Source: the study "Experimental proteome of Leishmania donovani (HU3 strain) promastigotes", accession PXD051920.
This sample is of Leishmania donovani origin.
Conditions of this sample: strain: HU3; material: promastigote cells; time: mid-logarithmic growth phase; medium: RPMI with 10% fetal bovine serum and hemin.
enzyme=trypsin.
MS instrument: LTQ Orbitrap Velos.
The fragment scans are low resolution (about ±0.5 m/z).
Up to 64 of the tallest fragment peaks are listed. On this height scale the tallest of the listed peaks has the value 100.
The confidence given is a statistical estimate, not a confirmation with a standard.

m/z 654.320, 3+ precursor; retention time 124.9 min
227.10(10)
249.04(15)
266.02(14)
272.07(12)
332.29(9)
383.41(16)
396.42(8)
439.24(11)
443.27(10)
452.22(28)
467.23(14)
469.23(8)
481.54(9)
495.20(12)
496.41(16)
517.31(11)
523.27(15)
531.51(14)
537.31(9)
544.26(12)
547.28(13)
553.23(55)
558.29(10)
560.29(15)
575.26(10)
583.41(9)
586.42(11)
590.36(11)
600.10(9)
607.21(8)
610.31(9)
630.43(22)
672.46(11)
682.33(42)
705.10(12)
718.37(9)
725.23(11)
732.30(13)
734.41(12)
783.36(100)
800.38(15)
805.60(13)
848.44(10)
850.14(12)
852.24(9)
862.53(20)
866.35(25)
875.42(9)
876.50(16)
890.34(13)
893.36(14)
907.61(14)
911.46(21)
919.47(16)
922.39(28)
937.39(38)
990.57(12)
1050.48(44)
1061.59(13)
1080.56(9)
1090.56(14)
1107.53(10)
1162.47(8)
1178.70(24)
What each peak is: 249.04 = b2; 452.22 = y4; 467.23 = a4; 469.23 = b8²⁺; 495.20 = b4; 553.23 = y5; 682.33 = y6; 705.10 = b12²⁺; 783.36 = y7; 866.35 = b7; 911.46 = y8; 937.39 = b8; 1050.48 = b9
Interpretation: [Gln->pyro-Glu]-QHFVHFSALQTETGGYR - confident
Explained intensity: 39%
Cleavages seen: 9 of 16
Precursor neutral mass: 1959.938 Da
Order not fixed by the main ion series: Q1-H2, F3-V4, H5-S7, G14-R17